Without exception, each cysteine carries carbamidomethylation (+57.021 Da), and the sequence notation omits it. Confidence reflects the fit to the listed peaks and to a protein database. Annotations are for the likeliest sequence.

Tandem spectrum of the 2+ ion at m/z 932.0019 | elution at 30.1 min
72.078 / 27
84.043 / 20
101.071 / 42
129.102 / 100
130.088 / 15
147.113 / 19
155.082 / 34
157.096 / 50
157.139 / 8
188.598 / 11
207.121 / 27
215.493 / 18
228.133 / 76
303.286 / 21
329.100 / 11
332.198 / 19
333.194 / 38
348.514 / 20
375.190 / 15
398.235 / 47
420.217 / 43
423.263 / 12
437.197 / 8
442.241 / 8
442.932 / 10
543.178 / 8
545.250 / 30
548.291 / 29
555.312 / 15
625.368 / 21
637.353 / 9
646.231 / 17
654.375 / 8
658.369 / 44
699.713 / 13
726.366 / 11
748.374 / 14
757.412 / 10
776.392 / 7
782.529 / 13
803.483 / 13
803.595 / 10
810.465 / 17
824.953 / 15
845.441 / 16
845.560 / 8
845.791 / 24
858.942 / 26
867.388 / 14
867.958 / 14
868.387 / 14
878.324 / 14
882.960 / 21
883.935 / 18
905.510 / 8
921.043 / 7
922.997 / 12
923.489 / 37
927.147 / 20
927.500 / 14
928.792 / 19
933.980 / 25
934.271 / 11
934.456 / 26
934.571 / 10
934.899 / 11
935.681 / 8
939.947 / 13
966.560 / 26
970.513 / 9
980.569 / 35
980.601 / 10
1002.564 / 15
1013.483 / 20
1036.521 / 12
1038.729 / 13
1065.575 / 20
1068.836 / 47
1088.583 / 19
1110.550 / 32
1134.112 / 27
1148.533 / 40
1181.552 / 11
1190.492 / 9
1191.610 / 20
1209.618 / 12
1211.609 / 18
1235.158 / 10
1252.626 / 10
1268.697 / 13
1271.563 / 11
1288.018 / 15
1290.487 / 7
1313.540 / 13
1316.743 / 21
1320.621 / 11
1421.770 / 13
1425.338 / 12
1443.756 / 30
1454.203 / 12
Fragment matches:
y1 +K: 147.113
y2 +W: 333.194
y4 +TN: 548.291
y9: 1110.550
y10 +V: 1209.618
y12 +LV: 1421.770
y14(2+) +VQ: 824.953
b5: 555.312
b6 +V: 654.375
b9 +VVQ: 980.569
y1-H2O: 129.102
y1-NH3: 130.088
y10-H2O: 1191.610
b6-NH3: 637.353
prec-H2O(2+): 922.997
prec-NH3(2+): 923.489
imm(V): 72.078
imm(Q-NH3): 84.043
imm(Q): 101.071
Shortlist:
1. VDVQLVVVQLAETNWK with a sodium ion in place of a proton (+21.982 Da); the site is not settled (strong, 90%)

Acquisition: The digest was prepared with trypsin. Tandem mass spectra were obtained by CID.